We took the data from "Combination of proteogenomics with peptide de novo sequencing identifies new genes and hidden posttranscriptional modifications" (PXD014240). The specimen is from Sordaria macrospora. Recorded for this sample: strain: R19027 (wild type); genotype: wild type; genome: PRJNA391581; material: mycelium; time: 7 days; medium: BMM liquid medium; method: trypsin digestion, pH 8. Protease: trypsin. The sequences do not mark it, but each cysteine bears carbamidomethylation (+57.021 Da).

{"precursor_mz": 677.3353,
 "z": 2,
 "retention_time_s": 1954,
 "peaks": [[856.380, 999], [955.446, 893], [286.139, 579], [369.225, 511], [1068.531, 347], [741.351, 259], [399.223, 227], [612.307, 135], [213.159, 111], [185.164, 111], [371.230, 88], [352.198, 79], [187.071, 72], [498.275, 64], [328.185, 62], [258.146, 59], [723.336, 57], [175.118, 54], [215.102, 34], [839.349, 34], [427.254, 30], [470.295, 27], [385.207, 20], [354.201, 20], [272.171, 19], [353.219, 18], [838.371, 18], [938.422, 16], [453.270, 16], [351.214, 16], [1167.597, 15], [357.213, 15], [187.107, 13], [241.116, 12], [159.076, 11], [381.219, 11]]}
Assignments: y1 = 175.12; y2 = 272.17; y3 = 369.23; y5 = 612.31; y6 = 741.35; y7 = 856.38; y8 = 955.45; y9 = 1068.53; y10 = 1167.60; b2 = 187.07; b3 = 286.14; b4 = 399.22; y3-18 = 351.21; y3-17 = 352.20; y6-18 = 723.34; y7-18 = 838.37; y7-17 = 839.35; y8-17 = 938.42; a2 = 159.08; a3 = 258.15; a4 = 371.23; internal-VL-28 = 185.16; internal-DV-28 = 187.11; internal-VL = 213.16; internal-DV = 215.10; internal-DVL = 328.19; internal-DVLV = 427.25
Candidates:
  ADVLVDENEPPR 0.99
Modifications: none
Chemical formula: C57H92N16O22
Share of listed intensity explained: 96%
Bonds covered: 9 of 11
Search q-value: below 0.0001
Protein: PH domain-containing protein (SMACR_06313, A0A8S9A2Y7)
Measured neutral mass: 1352.656 Da